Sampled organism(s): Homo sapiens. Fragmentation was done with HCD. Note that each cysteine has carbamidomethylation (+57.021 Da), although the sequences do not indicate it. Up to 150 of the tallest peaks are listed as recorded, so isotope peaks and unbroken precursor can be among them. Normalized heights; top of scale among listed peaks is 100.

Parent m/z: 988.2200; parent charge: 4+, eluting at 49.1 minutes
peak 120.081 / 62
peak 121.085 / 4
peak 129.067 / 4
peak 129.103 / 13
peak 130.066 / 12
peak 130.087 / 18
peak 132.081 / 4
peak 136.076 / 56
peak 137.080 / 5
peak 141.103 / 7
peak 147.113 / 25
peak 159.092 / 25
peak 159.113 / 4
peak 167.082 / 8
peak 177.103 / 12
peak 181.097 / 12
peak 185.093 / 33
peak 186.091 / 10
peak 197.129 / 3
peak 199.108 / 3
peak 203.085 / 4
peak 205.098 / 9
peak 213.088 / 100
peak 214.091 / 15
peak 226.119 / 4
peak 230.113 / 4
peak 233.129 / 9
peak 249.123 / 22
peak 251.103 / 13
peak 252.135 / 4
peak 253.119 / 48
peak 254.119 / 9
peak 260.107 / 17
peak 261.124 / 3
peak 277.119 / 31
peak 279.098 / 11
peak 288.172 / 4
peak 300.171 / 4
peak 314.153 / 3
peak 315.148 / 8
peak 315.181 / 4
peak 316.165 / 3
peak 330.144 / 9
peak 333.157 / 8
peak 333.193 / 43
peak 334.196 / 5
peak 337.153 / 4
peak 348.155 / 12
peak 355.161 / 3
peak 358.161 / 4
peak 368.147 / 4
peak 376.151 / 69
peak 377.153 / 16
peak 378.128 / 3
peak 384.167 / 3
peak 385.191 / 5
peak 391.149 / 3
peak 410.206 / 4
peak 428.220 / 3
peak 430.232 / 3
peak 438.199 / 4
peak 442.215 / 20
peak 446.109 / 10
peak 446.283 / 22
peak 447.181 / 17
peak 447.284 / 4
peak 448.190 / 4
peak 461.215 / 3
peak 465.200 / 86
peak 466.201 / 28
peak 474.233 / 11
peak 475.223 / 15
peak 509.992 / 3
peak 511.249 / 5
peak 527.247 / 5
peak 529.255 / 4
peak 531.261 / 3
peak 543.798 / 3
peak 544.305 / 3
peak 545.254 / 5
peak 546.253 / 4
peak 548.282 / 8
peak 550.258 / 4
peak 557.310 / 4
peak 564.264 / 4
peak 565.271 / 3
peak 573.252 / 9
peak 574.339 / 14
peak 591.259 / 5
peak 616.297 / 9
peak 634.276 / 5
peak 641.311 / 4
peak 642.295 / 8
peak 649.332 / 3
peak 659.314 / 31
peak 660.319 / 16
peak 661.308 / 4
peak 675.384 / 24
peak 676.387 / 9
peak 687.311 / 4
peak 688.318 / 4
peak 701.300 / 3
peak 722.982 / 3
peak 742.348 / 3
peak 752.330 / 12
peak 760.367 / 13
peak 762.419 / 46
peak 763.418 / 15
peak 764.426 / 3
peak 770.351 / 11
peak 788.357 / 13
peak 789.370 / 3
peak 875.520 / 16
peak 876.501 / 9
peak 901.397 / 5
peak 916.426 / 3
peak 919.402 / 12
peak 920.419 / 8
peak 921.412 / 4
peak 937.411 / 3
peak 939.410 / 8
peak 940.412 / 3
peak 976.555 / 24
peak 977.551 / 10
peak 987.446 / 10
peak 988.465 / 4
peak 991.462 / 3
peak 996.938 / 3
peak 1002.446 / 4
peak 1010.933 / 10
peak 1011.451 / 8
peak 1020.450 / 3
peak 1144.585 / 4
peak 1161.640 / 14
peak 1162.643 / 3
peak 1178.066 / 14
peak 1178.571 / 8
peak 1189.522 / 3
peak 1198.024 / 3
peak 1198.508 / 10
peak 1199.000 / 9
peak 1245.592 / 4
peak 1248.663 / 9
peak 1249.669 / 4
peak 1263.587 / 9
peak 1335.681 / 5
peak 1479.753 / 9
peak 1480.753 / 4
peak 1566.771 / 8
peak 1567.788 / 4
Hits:
1. MAGMSISSATPTAGFGQPSSTTAGWSGSSSGQTLSTQLWK selected as M+1 0.90
Explained intensity: 32% | Protein match: Stromal membrane-associated protein 1 (SMAP1, Q8IYB5) | Position in protein: 428-467 | Species: Homo sapiens | Observed mass: 3948.851 Da (M+1 peak) | Order taken from the database: M1-A2, S5-I6, S7-T10, P11-G14, F15-W25, G27-S28, G31-Q32, T33-L34
Fragment assignments:
* 120.08 = imm(F)
* 121.09 = imm(F)+i
* 129.10 = y1-H2O
* 130.09 = y1-NH3
* 147.11 = y1
* 159.09 = imm(W)
* 203.09 = b2
* 230.11 = internal-TAG
* 260.11 = b3
* 315.15 = internal-AGW
* 315.18 = y2-H2O
* 316.17 = y2-NH3
* 333.16 = internal-FGQ
* 333.19 = y2
* 334.20 = y2+i
* 391.15 = b4
* 430.23 = internal-QTLS
* 446.28 = y3
* 447.28 = y3+i
* 474.23 = internal-PTAGF
* 531.26 = internal-PTAGFG
* 543.80 = y9-H2O^2
* 544.31 = y9-NH3^2
* 557.31 = y4-NH3
* 573.25 = b6-H2O
* 574.34 = y4
* 591.26 = b6
* 675.38 = y5
* 676.39 = y5+i
* 762.42 = y6
* 763.42 = y6+i
* 764.43 = y6+2i
* 919.40 = b10-H2O
* 937.41 = b10
* 976.56 = y8
* 977.55 = y8+i
* 1144.59 = y10-NH3
* 1161.64 = y10
* 1162.64 = y10+i
* 1248.66 = y11
* 1249.67 = y11+i
* 1263.59 = b14
* 1335.68 = y12
* 1479.75 = y14
* 1480.75 = y14+i
* 1566.77 = y15